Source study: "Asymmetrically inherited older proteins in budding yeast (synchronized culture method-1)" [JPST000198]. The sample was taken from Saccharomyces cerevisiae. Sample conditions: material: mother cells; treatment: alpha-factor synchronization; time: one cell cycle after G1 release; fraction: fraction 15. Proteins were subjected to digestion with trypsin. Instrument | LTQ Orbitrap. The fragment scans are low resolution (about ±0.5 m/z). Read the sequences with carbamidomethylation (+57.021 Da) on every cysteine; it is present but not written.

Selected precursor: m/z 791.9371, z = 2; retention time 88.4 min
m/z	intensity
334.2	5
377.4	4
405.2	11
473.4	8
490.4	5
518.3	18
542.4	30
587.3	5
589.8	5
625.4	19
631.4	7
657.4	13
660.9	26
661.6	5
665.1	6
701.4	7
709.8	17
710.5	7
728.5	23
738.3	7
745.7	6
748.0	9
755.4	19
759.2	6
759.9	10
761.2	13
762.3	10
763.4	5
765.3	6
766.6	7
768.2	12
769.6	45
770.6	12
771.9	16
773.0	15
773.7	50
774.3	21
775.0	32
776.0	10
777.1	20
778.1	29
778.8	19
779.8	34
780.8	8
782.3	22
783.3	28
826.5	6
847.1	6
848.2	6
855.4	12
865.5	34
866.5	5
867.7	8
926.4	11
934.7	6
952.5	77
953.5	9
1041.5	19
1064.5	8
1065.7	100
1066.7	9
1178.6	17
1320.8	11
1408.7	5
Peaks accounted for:
mz,ion
542.4,y4
657.4,y5
728.5,y6
865.5,y7
952.5,y8
1065.7,y9
1178.6,y10
589.8,y10++
625.4,y11++
1320.8,y12
660.9,y12++
334.2,b3
405.2,b4
518.3,b5
631.4,b6
855.4,b8
926.4,b9
1041.5,b10
377.4,a4
490.4,a5
866.5,y7 isotope
953.5,y8 isotope
1066.7,y9 isotope
Putative peptide: YVAAIISHADTLFR[+6.0201]
Chance of being right: 99%
Modifications: a heavy SILAC label on R14 | Monoisotopic mass: 1581.8611 Da | Mass error: -0.9 ppm | Intensity explained: 45% | Backbone bonds with an ion: 9 of 13 | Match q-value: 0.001 | Taxon: Saccharomyces cerevisiae | Precursor neutral mass: 1581.860 Da